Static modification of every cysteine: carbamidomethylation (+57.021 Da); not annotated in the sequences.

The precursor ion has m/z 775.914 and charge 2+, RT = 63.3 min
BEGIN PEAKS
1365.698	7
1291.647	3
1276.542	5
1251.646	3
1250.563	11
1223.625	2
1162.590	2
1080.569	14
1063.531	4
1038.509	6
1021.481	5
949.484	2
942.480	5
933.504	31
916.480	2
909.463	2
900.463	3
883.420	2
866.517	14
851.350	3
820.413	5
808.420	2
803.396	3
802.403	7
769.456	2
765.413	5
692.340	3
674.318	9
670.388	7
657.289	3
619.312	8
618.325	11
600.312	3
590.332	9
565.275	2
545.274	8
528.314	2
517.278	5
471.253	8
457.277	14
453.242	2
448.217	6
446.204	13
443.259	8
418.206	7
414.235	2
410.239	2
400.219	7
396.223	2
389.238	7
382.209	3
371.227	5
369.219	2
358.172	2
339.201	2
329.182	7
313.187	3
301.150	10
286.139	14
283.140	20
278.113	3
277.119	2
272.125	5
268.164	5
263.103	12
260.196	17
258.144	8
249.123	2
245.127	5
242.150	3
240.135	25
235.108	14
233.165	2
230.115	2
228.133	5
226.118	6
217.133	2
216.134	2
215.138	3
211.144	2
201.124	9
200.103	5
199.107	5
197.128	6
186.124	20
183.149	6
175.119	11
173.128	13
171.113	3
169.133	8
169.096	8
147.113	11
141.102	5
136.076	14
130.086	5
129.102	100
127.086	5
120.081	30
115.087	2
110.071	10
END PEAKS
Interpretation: GKDGLFPANYVEKI
Confidence: 0.99
Competing matches: none found
Modified residues: none; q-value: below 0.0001; Protein: Uncharacterized protein (DPMN_114026, A0A9D4KJ51); Location: 1072-1085; Organism: Dreissena polymorpha; Neutral mass: 1549.813 Da; Order not fixed by the main ion series: G1-K2, P7-A8, Y10-V11, K13-I14
Ions assigned:
* 260.20 = y2
* 389.24 = y3
* 765.41 = y6
* 933.50 = y8
* 1080.57 = y9
* 1365.70 = y12
* 186.12 = b2
* 301.15 = b3
* 358.17 = b4
* 471.25 = b5
* 618.33 = b6
* 900.46 = b9
* 1162.59 = b11
* 371.23 = y3-H2O
* 916.48 = y8-NH3
* 169.10 = b2-NH3
* 283.14 = b3-H2O
* 453.24 = b5-H2O
* 600.31 = b6-H2O
* 443.26 = a5
* 590.33 = a6
* 286.14 = int DGL
* 414.24 = int KDGL
* 446.20 = int PANY
* 448.22 = int ANYV
* 545.27 = int PANYV
* 674.32 = int PANYVE
* 120.08 = Imm-F
* 136.08 = Imm-Y

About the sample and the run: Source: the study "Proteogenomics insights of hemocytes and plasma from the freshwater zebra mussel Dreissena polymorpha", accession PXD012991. Biological source: Dreissena polymorpha. Proteolysis was carried out with trypsin. Data acquired on Q Exactive.